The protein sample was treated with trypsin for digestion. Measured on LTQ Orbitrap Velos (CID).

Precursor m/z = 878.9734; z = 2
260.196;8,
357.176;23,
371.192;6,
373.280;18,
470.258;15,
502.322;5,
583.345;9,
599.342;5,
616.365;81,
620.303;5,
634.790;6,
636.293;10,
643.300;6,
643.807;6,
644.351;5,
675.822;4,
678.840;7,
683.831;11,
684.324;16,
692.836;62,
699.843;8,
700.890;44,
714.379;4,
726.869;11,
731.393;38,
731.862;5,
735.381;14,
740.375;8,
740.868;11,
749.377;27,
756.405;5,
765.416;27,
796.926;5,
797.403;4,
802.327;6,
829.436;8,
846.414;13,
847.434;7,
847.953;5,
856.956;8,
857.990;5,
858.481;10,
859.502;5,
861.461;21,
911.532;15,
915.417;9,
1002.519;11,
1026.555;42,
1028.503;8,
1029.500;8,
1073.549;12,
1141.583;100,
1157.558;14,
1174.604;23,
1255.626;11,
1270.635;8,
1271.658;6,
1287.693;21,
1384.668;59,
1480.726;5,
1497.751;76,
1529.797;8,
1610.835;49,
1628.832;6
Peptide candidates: {"VQEILTARDDNEILK": 0.99}
Elemental formula: C75H129N21O27; Calculated monoisotopic mass: 1755.9367 Da; Explained intensity: 80%; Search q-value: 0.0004; Neutral mass: 1755.932 Da; Residues whose order the peaks leave open: none
Peaks accounted for: 260.196: y2+, 357.176: b3+, 371.192: QEI internal, 373.280: y3+, 470.258: b4+, 502.322: y4+, 583.345: b5+, 599.342: y5-NH3+, 616.365: y5+, 644.351: y11++, 683.831: b12-H2O++, 684.324: b12-NH3++, 692.836: b12++, 700.890: y12++, 731.393: y6+, 740.375: b13-H2O++, 740.868: b13-NH3++, 749.377: b13++, 756.405: y13-H2O++, 765.416: y13++, 797.403: b14-NH3++, 829.436: y14++, 846.414: y7+, 911.532: b8+, 1002.519: y8+, 1026.555: b9+, 1073.549: y9+, 1141.583: b10+, 1174.604: y10+, 1255.626: b11+, 1287.693: y11+, 1384.668: b12+, 1480.726: b13-NH3+, 1497.751: b13+, 1610.835: b14+